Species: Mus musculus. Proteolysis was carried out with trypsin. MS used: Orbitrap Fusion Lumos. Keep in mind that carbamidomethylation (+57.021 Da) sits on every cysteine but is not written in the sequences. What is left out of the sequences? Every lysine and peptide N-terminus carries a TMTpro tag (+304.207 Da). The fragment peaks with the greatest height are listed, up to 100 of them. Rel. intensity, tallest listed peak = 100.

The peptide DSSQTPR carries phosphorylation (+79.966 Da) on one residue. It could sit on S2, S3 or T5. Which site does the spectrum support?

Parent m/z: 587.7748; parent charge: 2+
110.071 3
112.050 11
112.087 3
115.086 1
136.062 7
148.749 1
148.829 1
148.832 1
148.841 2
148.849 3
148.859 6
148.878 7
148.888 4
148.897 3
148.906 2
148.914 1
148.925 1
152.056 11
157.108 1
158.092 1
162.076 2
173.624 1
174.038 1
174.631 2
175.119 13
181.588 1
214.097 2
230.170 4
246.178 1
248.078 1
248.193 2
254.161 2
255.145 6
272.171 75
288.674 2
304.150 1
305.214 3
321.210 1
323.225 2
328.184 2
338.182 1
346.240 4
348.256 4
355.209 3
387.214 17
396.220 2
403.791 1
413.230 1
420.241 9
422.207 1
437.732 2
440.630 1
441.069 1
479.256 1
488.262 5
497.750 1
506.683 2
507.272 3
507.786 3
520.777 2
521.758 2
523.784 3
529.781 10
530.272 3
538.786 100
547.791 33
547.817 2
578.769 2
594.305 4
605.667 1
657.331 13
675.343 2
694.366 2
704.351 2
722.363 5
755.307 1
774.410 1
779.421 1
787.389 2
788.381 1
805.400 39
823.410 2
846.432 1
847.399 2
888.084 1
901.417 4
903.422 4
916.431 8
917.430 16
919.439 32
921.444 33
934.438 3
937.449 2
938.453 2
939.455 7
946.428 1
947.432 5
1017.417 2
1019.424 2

ion(s): b3 at 594.305 and b4 at 722.363 | fits: T5 | does not fit: S3. Putting the modification on T5 matches b2 at 507.272, b3 at 594.305 and b4 at 722.363; putting it on S2 does not. The modification is assigned to T5: DSSQT[Phospho]PR.

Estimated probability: 0.99
Peak identities: 112.087: imm(R-NH3); 157.108: y1-H2O; 158.092: y1-NH3; 175.119: y1; 254.161: y2-H2O; 255.145: y2-NH3; 272.171: y2; 305.214: cleaved tag; 355.209: y3-H3PO4; 420.241: b1; 507.272: b2; 538.786: precursor-H3PO4++; 578.769: precursor-H2O++; 594.305: b3; 657.331: y6-H3PO4; 694.366: a4; 704.351: b4-H2O; 722.363: b4; 755.307: y6; 805.400: b5-H3PO4